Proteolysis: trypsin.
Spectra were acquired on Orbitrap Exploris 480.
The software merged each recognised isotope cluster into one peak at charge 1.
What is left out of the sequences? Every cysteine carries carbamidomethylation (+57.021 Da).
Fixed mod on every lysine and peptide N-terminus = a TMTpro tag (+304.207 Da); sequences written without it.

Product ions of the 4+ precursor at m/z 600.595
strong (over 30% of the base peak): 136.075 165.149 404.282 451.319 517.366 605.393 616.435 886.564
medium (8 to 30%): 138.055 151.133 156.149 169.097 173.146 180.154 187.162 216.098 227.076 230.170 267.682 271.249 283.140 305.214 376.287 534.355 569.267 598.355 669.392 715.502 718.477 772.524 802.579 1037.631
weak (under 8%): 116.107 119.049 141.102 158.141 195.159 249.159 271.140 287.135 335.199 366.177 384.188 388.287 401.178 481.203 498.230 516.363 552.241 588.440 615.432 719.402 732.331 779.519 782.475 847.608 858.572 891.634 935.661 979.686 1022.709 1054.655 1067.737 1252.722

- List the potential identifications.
  VLVVGNPANTNAYIAM(+15.99)K
Estimated probability: 99%

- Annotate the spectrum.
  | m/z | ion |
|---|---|
| 451.319 | y1 |
| 598.355 | y2 |
| 669.392 | y3 |
| 335.199 | y3++ |
| 782.475 | y4 |
| 404.282 | b1 |
| 517.366 | b2 |
| 616.435 | b3 |
| 715.502 | b4 |
| 772.524 | b5 |
| 886.564 | b6 |
| 1054.655 | b8 |
| 534.355 | y2-CH4SO |
| 605.393 | y3-CH4SO |
| 718.477 | y4-CH4SO |
| 1037.631 | b8-NH3 |
| 1252.722 | b10-NH3 |
| 376.287 | a1 |
| 588.440 | a3 |
| 858.572 | a6 |
| 141.102 | internal-PA-CO |
| 169.097 | internal-PA |
| 216.098 | internal-NT |
| 271.140 | internal-VGN |
| 283.140 | internal-NPA |
| 287.135 | internal-ANT |
| 384.188 | internal-PANT |
| 401.178 | internal-ANTN |
| 498.230 | internal-PANTN |
| 569.267 | internal-PANTNA |
| 136.075 | Imm-Y |
| 305.214 | tag ion |

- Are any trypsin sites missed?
  Zero missed sites.

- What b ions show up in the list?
  b1, b2, b3, b4, b5, b6 and b8.

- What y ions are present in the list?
  y1, y2, y3 and y4.